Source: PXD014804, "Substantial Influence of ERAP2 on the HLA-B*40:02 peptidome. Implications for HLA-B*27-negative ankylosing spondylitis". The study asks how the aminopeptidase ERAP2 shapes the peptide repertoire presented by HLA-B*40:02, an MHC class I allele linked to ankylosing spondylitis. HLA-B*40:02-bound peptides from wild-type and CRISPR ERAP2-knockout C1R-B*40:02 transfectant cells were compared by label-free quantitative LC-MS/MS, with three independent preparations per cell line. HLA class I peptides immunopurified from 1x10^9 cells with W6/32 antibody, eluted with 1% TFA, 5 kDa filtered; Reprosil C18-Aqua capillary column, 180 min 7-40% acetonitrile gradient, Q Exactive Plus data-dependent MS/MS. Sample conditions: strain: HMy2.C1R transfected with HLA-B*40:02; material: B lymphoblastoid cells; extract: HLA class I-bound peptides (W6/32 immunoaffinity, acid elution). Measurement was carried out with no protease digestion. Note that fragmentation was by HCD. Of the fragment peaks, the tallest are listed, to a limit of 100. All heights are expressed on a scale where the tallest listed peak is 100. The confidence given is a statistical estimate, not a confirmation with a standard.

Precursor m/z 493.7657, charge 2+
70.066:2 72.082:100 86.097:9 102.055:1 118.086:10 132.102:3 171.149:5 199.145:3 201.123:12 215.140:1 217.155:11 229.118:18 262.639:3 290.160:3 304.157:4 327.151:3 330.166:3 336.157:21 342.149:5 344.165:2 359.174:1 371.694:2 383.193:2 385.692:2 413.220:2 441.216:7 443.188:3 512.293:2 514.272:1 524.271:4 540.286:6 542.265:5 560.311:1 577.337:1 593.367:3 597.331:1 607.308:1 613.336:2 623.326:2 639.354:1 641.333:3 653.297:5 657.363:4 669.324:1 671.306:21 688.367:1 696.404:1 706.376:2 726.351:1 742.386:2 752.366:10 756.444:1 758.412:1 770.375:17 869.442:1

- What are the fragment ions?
  118.086 -> y1, 217.155 -> y2, 560.311 -> y5, 657.363 -> y6, 758.412 -> y7, 229.118 -> b2, 330.166 -> b3, 524.271 -> b5, 671.306 -> b6, 770.375 -> b7, 869.442 -> b8, 199.145 -> y2-H2O, 593.367 -> y6-CH4SO, 607.308 -> b6-CH4SO, 653.297 -> b6-H2O, 706.376 -> b7-CH4SO, 752.366 -> b7-H2O, 201.123 -> a2, 342.149 -> PPM[+15.9949] internal, 344.165 -> PM[+15.9949]V internal, 441.216 -> PPM[+15.9949]V internal, 540.286 -> PPM[+15.9949]VV internal, 70.066 -> imm(P), 72.082 -> imm(V), 102.055 -> imm(E)

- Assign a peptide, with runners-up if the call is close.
  VETPPM[+15.9949]VVV
Match confidence: near certain, 99%
Competing matches: none found

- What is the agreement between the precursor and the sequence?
  The theoretical value, m/z 493.7650, yields a relative error of +1.4 ppm.

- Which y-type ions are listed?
  y1, y2, y5, y6 and y7.

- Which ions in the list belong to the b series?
  b2, b3, b5, b6, b7 and b8.

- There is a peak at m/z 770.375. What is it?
  The ion b7 accounts for m/z 770.375: the first 7 residues (VETPPMV), charge 1+.